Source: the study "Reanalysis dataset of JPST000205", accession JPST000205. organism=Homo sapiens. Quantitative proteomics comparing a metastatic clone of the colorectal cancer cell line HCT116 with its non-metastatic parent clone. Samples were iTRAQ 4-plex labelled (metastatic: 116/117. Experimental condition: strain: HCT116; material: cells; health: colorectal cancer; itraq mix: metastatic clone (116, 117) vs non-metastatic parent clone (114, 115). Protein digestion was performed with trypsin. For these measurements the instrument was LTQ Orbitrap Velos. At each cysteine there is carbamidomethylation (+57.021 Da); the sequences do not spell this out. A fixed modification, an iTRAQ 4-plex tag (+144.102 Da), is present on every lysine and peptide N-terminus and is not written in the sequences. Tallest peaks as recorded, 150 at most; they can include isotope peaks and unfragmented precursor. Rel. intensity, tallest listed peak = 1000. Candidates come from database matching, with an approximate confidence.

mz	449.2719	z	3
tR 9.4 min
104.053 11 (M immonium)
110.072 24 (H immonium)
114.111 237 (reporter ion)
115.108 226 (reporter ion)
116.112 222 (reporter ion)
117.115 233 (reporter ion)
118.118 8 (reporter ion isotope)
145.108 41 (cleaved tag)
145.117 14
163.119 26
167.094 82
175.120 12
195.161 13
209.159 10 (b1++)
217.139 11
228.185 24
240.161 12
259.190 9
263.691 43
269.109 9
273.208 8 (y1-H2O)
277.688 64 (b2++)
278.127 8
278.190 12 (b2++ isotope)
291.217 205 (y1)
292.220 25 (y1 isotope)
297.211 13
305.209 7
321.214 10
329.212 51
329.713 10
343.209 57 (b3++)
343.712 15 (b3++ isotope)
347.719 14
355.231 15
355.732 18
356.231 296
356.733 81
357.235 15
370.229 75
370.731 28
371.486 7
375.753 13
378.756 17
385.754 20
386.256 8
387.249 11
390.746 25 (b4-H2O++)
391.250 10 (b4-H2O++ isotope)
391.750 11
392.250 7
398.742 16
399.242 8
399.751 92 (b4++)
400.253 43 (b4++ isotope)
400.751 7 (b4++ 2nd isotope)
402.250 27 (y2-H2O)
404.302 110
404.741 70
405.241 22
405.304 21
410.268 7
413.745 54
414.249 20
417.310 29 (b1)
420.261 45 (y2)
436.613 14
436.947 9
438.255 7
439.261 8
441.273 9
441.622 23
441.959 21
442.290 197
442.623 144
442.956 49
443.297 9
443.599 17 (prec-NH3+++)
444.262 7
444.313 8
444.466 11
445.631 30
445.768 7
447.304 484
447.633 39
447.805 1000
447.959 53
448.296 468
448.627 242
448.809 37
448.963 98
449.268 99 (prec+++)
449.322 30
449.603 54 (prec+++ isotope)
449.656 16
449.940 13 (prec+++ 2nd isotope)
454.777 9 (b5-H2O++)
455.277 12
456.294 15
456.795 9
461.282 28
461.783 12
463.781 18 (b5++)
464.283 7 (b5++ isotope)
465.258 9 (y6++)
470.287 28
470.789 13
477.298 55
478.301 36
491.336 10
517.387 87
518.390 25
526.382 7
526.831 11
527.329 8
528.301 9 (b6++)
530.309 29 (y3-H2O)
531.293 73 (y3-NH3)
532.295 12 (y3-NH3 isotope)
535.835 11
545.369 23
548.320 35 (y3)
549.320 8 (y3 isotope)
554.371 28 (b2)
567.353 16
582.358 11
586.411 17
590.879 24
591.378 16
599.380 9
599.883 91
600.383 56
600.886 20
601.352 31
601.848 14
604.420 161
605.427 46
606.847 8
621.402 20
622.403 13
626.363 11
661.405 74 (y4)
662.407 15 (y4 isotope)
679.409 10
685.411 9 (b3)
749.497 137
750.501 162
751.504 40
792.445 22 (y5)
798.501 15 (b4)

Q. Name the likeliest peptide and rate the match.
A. KHMLQEK
Reliability: high

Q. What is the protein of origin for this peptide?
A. Tyrosine-protein phosphatase non-receptor type 23 (PTPN23, Q9H3S7), residues 1433 to 1439.

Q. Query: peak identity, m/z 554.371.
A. It is b2 at m/z 554.371: the first 2 residues (KH), charge 1+.